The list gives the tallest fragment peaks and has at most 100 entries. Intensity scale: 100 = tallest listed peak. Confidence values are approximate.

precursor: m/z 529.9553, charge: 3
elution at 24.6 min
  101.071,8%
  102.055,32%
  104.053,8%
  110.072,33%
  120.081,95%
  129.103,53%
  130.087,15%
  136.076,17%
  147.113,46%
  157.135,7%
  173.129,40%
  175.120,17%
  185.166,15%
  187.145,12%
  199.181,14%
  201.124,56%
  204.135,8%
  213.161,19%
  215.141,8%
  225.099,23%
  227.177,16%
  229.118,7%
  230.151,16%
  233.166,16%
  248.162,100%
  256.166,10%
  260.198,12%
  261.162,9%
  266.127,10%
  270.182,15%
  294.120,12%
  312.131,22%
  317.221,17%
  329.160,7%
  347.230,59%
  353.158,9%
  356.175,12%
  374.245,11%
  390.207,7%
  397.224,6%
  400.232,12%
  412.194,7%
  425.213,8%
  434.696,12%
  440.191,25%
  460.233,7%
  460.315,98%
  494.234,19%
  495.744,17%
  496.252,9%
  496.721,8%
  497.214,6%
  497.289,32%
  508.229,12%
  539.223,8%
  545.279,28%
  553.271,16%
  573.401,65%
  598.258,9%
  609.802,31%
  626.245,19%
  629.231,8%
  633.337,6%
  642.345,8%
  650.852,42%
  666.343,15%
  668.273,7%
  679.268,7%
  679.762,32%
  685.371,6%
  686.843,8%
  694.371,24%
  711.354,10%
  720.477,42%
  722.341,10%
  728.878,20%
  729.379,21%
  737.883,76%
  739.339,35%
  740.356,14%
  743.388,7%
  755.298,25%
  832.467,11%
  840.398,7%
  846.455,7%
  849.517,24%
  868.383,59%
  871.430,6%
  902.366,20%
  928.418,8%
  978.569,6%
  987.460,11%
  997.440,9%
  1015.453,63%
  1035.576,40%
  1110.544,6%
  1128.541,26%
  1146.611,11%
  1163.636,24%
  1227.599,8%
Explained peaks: 147.11 is y1 +K; 248.16 is y2 +T; 347.23 is y3 +V; 460.32 is y4 +L; 573.40 is y5 +I; 849.52 is y7 +EF; 1035.58 is y9 +GE; 1163.64 is y10 +Q; 650.85 is y11(2+) +H; 694.37 is y12(2+) +S; 737.88 is y13(2+) +S; 201.12 is b2 +LS; 425.21 is b4 +SH; 553.27 is b5 +Q; 739.34 is b7 +GE; 868.38 is b8 +E; 434.70 is b8(2+); 1015.45 is b9 +F; 508.23 is b9(2+); 1128.54 is b10 +I; 129.10 is y1-H2O; 130.09 is y1-NH3; 230.15 is y2-H2O; 1146.61 is y10-NH3; 728.88 is y13-H2O(2+); 997.44 is b9-H2O; 173.13 is a2; 397.22 is a4; 987.46 is a9; 185.17 is LV-CO internal; 199.18 is IL-CO internal; 213.16 is LV internal; 225.10 is SH internal; 227.18 is IL internal; 233.17 is FI-CO internal; 261.16 is FI internal; 266.13 is HQ internal; 294.12 is SSH-H2O internal; 312.13 is SSH internal; 353.16 is SHQ internal; 374.25 is FIL internal; 440.19 is SSHQ internal; 101.07 is Imm-Q; 102.06 is Imm-E; 110.07 is Imm-H; 120.08 is Imm-F; 729.38 is y13-H2O(2+)+i
Leading candidate: LSSHQGEEFILVTK
Confidence: confident, 99%
Theoretical neutral mass: 1586.8304 Da; Error: +8.6 ppm; Explained intensity: 69%; From protein: DNA-binding protein (DVU_3066, Q726P0); Taxon: Nitratidesulfovibrio vulgaris; Order not shown by the fragments: G6-E7

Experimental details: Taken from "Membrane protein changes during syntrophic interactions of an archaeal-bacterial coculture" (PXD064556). The study's record names Nitratidesulfovibrio vulgaris str. Hildenborough and Methanococcus maripaludis S2. Conditions of this sample: material: whole cells; medium: CCMA medium, anaerobic, 37 °C; time: stationary phase. Digestion of the proteins employed trypsin. The mass spectrometer used was Orbitrap Exploris 480, with HCD as the fragmentation method.